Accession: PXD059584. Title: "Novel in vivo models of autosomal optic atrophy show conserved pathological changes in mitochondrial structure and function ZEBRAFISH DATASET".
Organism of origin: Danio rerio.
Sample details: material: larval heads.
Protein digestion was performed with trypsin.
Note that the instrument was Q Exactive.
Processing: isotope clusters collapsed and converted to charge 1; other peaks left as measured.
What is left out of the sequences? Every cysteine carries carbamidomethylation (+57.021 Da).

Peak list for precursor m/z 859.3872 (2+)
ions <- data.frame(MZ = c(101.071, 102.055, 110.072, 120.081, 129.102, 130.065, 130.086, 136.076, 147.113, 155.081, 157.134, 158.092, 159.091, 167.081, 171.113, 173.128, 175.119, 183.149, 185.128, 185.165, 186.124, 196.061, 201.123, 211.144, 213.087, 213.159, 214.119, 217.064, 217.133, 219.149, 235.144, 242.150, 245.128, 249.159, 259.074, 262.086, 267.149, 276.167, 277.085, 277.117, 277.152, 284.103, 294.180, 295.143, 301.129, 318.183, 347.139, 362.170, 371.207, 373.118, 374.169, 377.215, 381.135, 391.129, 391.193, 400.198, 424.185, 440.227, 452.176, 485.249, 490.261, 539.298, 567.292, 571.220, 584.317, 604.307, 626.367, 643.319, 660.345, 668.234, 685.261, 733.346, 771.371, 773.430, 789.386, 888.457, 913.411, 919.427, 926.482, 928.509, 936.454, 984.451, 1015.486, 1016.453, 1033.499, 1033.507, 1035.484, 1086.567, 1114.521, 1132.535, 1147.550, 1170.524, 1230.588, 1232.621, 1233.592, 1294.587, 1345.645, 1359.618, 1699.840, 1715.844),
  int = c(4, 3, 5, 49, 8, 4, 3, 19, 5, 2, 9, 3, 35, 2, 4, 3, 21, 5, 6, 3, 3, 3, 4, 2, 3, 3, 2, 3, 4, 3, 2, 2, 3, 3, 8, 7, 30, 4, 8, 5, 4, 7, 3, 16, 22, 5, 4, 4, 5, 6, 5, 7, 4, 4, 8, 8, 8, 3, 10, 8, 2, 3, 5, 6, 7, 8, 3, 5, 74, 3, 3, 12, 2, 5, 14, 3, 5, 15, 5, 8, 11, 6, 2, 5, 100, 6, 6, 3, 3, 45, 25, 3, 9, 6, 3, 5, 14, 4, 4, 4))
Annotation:
175.119,y1+
276.167,y2+
377.215,y3+
660.345,y5+
789.386,y6+
936.454,y7+
1033.507,y8+
1147.550,y9+
1294.587,y10+
295.143,b2+
424.185,b3+
571.220,b4+
685.261,b5+
158.092,y1-NH3+
643.319,y5-NH3+
771.371,y6-H2O+
919.427,y7-NH3+
1230.588,y10-CH4SO+
668.234,b5-NH3+
267.149,a2+
373.118,internal EM(+15.99)N-H2O
374.169,internal PFE
391.129,internal EM(+15.99)N
102.055,immonium E
120.081,immonium F
159.091,immonium W
Leading candidate: FFEM(+15.99)NPFEPWTTR (secure, 99%)
Modified residues: oxidation on M4
Molecular formula: C81H108N18O22S
Calculated monoisotopic mass: 1716.7606 Da
Precursor mass error: -0.5 ppm
Share of listed intensity explained: 41%
Bonds covered: 10 of 12
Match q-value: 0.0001